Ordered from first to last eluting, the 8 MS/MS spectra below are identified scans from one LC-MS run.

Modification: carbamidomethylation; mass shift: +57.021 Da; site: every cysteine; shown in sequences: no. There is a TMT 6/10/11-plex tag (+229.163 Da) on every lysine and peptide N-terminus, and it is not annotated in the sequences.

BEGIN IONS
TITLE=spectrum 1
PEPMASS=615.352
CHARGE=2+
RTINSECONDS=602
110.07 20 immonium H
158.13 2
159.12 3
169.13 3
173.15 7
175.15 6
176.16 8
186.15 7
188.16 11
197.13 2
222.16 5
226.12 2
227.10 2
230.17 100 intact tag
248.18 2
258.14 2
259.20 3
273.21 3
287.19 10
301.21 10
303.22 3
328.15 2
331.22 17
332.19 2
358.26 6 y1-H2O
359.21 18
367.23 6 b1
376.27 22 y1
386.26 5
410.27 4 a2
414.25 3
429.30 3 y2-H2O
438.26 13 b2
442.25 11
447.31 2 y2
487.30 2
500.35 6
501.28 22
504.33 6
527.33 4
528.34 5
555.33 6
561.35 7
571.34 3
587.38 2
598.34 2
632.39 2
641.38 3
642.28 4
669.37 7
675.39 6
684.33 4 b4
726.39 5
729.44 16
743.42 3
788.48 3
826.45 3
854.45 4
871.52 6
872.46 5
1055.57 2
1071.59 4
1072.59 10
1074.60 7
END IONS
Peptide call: HAMDVAK (confidence 0.98)
PTMs: only the fixed ones
Measured neutral mass: 1228.689 Da

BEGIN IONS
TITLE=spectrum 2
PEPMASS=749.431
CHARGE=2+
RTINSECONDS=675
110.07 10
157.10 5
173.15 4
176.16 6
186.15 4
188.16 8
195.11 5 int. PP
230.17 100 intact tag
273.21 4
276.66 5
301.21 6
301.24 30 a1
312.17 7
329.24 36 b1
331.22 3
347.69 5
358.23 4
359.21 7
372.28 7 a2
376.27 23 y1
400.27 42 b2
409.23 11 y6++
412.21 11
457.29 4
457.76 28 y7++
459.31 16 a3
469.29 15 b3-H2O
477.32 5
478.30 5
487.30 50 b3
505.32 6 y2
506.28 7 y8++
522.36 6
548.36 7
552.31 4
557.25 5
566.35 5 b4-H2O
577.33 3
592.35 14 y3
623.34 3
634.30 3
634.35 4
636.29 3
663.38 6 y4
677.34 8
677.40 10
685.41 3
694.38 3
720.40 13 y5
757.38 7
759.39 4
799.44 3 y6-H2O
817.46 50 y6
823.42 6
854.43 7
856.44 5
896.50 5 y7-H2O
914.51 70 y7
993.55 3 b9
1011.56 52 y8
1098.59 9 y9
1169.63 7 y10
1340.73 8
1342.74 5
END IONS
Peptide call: VASPPPGASEK (confidence 0.99)
PTMs: only the fixed ones
Measured neutral mass: 1496.847 Da

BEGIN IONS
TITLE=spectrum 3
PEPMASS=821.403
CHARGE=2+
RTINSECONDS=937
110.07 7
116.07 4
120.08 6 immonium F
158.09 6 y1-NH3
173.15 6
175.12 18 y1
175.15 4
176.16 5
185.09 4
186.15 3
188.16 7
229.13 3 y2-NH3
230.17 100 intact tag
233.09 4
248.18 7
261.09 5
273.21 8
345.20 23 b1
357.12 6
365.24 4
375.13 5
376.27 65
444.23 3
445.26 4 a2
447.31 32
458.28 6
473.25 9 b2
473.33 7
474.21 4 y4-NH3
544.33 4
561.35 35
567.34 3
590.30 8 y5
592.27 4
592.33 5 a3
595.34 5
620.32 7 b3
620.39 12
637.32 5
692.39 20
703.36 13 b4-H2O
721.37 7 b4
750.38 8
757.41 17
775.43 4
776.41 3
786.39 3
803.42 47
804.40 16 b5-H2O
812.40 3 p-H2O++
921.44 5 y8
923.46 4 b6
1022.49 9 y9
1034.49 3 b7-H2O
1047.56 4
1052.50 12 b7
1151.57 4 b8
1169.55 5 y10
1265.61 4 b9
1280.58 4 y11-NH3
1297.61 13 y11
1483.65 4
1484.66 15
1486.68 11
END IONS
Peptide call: DQFTTTEVNMAR (confidence 0.99)
PTMs: only the fixed ones
Measured neutral mass: 1640.791 Da

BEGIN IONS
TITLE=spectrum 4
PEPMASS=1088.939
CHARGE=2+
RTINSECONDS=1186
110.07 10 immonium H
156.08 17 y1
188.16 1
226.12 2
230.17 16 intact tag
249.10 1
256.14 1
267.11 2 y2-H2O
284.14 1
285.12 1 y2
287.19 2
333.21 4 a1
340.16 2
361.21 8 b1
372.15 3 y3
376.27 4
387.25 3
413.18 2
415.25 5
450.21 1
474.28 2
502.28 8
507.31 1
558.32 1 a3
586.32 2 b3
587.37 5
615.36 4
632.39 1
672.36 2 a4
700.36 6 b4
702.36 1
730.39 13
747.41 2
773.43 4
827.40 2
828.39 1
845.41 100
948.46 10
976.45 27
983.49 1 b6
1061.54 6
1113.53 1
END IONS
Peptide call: MPQNPWESCMDAESEH (confidence 0.90)
PTMs: only the fixed ones
Measured neutral mass: 2175.863 Da

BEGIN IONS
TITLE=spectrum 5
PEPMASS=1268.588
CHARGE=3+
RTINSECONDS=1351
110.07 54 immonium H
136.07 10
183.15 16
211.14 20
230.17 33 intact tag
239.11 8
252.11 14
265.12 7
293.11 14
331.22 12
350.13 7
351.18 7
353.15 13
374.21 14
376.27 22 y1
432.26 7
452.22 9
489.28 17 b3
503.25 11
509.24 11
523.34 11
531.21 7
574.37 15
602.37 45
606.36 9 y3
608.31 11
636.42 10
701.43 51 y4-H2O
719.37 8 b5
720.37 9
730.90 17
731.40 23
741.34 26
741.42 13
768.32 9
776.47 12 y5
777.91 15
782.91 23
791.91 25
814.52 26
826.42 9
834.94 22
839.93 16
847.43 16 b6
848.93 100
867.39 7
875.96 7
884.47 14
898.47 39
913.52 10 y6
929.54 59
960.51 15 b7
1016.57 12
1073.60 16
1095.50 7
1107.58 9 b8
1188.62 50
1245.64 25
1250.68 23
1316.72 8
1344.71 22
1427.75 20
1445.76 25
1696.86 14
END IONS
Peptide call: ATSTEQLFTCQETECCELSSLADHGITEK (confidence 0.90)
PTMs: only the fixed ones
Measured neutral mass: 3802.742 Da

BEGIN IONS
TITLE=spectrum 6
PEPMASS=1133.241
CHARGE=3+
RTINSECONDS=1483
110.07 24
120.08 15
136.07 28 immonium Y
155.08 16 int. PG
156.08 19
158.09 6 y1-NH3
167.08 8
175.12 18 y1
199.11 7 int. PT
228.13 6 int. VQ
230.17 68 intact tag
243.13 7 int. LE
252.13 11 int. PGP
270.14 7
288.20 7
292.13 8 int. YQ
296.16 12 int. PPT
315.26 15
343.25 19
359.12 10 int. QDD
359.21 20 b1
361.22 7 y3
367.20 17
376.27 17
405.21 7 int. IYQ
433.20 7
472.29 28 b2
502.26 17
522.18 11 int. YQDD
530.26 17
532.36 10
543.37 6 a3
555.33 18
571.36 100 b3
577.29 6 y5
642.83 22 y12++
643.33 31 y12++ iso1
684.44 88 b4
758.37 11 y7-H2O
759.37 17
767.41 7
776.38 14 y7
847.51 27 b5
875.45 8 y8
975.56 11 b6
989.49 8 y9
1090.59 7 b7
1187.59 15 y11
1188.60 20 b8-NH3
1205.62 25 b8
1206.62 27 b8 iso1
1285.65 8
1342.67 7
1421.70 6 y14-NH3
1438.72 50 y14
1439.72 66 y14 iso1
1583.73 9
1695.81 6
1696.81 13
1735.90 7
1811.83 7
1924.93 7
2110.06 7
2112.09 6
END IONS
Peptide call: EIVIYQDDLEGDVQIPGPPTNVQASEVSR (confidence 0.99)
PTMs: only the fixed ones
Measured neutral mass: 3396.701 Da

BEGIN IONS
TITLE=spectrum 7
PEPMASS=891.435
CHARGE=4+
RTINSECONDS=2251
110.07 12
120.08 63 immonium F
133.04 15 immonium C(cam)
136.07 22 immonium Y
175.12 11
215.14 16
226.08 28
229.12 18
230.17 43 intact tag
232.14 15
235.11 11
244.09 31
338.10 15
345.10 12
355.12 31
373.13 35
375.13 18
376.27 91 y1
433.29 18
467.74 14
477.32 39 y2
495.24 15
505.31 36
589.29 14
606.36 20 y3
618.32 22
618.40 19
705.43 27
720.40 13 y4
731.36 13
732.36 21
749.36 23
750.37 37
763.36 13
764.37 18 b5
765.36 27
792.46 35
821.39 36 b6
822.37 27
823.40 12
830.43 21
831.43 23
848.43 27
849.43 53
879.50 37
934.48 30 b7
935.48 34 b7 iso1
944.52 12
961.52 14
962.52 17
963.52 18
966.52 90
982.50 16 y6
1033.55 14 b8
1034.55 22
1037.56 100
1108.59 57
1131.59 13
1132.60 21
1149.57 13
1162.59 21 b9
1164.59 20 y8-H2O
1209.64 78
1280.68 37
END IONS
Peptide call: AGQYDGLVELATICALCNDSSLDFNETK (confidence 0.90)
PTMs: only the fixed ones
Measured neutral mass: 3561.711 Da

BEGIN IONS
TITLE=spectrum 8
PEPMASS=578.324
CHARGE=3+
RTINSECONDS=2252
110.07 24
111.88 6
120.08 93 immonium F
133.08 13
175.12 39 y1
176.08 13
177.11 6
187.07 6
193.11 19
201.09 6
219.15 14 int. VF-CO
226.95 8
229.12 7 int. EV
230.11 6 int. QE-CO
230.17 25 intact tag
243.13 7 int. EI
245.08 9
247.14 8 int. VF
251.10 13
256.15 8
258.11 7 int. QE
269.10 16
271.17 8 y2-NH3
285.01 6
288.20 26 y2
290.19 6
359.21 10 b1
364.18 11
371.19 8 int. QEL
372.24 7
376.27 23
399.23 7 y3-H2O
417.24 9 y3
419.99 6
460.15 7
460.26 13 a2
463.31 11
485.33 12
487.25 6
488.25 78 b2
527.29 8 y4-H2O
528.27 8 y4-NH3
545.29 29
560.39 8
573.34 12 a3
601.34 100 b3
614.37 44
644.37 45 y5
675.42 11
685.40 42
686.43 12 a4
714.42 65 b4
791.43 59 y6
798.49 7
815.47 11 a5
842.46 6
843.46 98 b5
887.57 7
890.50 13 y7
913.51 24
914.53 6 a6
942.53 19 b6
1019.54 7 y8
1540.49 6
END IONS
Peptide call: EEIIEVFVQELR (confidence 0.99)
PTMs: only the fixed ones
Measured neutral mass: 1731.950 Da

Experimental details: They suggest casein labelled with tandem mass tags (TMT) and measured in four runs, possibly as a method or standard test. Peptides were generated by digestion with trypsin. Peptide fragmentation: HCD.